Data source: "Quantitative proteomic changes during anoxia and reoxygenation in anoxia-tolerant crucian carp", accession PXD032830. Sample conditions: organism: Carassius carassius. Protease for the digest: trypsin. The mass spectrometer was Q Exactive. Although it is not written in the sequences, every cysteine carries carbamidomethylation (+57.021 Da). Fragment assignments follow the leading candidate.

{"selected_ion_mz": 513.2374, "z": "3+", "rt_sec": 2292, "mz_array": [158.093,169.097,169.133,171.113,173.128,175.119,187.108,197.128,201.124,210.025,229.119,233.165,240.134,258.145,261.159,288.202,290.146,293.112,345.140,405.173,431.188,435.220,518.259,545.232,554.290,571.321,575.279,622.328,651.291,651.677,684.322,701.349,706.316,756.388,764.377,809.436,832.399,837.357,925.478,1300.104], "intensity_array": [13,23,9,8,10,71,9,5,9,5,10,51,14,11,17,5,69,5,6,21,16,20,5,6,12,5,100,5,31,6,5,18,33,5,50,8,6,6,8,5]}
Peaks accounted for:
175.119: y1
290.146: y2
405.173: y3
518.259: y4
575.279: y5
706.316: y6
837.357: y7
345.140: b3
701.349: b6
158.093: y1-NH3
554.290: b5-H2O
684.322: b6-NH3
171.113: int. GL
201.124: int. VE-CO
229.119: int. VE
240.134: int. EK-H2O
258.145: int. EK
Sequence: TNEKVEMMGLN(deam)DR
Certainty: firm
Modifications: deamidation on N11 | Molecular formula: C61H104N18O24S2 | Mass error: -0.6 ppm | Share of listed intensity explained: 57% | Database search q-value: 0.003 | Observed mass: 1536.690 Da | Order taken from the database: T1-E3, K4-E6